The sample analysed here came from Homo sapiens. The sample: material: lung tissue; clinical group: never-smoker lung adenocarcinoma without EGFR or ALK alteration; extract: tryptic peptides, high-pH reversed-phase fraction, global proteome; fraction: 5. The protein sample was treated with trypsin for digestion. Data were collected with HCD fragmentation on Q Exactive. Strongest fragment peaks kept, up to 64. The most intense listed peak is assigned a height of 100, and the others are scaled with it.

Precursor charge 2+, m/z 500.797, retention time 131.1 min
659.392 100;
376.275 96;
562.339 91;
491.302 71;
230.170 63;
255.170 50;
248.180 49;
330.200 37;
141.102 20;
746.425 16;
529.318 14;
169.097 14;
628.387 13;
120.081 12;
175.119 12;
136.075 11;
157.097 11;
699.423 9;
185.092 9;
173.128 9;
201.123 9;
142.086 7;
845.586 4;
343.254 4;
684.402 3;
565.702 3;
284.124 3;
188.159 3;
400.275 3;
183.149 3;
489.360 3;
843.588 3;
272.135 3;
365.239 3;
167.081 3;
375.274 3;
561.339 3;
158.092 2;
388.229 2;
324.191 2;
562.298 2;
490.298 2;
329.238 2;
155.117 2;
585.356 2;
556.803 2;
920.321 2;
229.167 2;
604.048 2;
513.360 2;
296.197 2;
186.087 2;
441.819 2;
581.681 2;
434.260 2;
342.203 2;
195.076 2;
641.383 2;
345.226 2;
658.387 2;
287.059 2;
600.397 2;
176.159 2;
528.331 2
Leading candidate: (+42.01)-VLSPADK(+229.16) [99%]
Matched intensity: 75% | Bonds covered: 6 of 6 | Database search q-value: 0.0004 | From protein: Hemoglobin subunit alpha (HBA1, P69905) | Neutral mass: 999.579 Da
Labelled peaks: 659.392: y4; 376.275: y1; 562.339: y3; 491.302: y2; 230.170: intact tag; 255.170: b2; 330.200: y4(2+); 141.102: int(PA-CO); 746.425: y5; 169.097: int(PA); 157.097: int(SP-CO); 185.092: int(SP); 173.128: int(LS-CO); 201.123: int(LS); 142.086: b1; 284.124: int(PAD); 167.081: int(SP-H2O); 324.191: b3-H2O; 342.203: b3; 641.383: y4-H2O